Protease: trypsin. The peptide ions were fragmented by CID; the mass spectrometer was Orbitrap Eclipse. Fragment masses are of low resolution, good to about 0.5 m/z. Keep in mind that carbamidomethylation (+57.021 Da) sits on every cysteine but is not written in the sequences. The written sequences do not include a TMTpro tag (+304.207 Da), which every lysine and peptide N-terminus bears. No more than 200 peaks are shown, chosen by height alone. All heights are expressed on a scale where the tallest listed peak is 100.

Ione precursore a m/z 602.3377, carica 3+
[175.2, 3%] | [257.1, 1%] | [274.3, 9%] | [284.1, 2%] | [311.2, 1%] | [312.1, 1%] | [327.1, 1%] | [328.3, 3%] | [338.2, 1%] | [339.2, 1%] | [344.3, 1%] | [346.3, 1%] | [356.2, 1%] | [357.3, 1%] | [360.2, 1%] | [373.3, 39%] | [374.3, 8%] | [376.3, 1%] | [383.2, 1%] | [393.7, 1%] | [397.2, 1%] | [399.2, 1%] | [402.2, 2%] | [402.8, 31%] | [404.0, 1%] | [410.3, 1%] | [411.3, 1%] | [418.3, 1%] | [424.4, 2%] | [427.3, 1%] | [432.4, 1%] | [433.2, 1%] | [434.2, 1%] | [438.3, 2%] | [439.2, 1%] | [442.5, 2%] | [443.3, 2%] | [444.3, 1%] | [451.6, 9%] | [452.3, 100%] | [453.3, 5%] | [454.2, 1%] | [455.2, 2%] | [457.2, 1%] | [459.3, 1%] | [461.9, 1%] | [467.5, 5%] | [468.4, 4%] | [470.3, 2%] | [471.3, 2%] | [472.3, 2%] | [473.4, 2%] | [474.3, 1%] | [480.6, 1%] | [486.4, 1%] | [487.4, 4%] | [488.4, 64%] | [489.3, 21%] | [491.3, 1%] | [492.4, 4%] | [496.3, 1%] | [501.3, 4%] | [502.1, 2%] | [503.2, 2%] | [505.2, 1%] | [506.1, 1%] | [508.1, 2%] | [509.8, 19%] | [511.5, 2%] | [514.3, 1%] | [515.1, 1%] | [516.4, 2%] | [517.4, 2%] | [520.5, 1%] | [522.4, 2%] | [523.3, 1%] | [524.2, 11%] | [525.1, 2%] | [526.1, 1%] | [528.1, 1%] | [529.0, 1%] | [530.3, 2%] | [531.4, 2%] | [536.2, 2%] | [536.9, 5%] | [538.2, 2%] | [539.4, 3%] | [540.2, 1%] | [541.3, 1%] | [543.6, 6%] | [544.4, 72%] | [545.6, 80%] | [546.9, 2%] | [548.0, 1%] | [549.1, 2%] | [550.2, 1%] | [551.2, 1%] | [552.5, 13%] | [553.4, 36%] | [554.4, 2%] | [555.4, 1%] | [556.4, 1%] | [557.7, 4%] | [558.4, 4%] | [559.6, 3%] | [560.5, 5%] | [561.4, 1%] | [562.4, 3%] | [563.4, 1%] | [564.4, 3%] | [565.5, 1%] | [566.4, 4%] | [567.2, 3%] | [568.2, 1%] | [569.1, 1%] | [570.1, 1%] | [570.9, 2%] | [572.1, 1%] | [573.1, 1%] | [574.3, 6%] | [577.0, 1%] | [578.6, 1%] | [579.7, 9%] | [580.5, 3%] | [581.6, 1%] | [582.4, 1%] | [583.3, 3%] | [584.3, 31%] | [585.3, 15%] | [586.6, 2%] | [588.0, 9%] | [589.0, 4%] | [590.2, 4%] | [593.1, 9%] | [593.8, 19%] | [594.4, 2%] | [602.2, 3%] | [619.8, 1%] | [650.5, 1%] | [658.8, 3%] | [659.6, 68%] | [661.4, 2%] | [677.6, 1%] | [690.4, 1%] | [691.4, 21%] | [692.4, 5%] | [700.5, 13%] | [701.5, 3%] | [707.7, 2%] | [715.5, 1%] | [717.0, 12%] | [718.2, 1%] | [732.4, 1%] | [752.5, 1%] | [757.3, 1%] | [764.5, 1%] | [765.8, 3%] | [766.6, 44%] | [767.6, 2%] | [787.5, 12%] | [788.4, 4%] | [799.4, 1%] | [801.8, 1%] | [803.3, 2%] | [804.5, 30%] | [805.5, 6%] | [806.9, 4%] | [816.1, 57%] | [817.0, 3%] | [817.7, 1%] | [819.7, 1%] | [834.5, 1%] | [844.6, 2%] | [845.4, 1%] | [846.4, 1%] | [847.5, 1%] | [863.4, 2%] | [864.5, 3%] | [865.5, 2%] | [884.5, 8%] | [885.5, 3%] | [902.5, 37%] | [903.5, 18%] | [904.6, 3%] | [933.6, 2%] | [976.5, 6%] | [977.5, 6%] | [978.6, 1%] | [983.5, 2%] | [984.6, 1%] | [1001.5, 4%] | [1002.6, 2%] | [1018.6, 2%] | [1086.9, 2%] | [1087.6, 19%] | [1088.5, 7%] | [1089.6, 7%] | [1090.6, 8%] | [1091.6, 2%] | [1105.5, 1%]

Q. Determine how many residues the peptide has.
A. It has 14 residues.

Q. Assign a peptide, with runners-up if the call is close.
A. EGAELVDSVLDVVR - confident

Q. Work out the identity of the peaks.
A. 175.2 = y1 | 274.3 = y2 | 373.3 = y3 | 374.3 = y3 iso1 | 402.8 = b5²⁺ | 451.6 = y8²⁺ | 470.3 = y4-H2O | 488.4 = y4 | 489.3 = y4 iso1 | 509.8 = b7²⁺ | 544.4 = b8-H2O²⁺ or b3-H2O | 553.4 = b8²⁺ | 562.4 = b3 | 563.4 = b3 iso1 | 583.3 = y5-H2O | 584.3 = y5-NH3 | 585.3 = y5-NH3 iso1 | 593.8 = b9-H2O²⁺ | 659.6 = b10²⁺ | 691.4 = b4 | 692.4 = b4 iso1 | 700.5 = y6 | 701.5 = y6 iso1 | 717.0 = b11²⁺ | 766.6 = b12²⁺ | 787.5 = y7 | 788.4 = y7 iso1 | 804.5 = b5 | 805.5 = b5 iso1 | 816.1 = b13²⁺ | 884.5 = y8-H2O | 902.5 = y8 | 1001.5 = y9 | 1002.6 = y9 iso1 | 1018.6 = b7 | 1087.6 = b8-H2O | 1088.5 = b8-H2O iso1

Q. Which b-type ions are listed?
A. b3, b4, b5, b7, b8, b10, b11, b12 and b13.

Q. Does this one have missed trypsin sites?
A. Zero missed sites.